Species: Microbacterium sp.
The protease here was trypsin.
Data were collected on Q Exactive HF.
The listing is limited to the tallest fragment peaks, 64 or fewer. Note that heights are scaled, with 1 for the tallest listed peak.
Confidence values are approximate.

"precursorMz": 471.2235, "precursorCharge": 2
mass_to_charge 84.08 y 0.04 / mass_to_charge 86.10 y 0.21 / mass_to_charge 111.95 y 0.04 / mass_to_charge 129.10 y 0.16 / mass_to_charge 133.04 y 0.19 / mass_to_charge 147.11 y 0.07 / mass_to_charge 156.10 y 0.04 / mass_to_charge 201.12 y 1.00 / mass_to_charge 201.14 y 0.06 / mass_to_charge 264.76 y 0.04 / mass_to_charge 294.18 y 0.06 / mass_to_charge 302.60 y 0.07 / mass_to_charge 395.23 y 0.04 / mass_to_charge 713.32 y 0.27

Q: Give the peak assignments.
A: 201.12 a2 | 713.32 y6 | 86.10 immonium L/I | 133.04 immonium C(cam) | 129.10 y1-H2O | 147.11 y1 | 294.18 y2 | 395.23 y3 | 84.08 immonium K-NH3

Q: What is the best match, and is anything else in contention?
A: DIC[+57.0215]GTTFK 99%

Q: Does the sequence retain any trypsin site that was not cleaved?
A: Count: 0.

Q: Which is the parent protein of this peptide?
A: Pyruvate kinase (MLI01_18740, A0A4Y4B869, Microbacterium maritypicum), residues 102 to 109; the same sequence is also encoded elsewhere (other genes: 1).

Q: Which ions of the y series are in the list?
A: y1, y2, y3 and y6.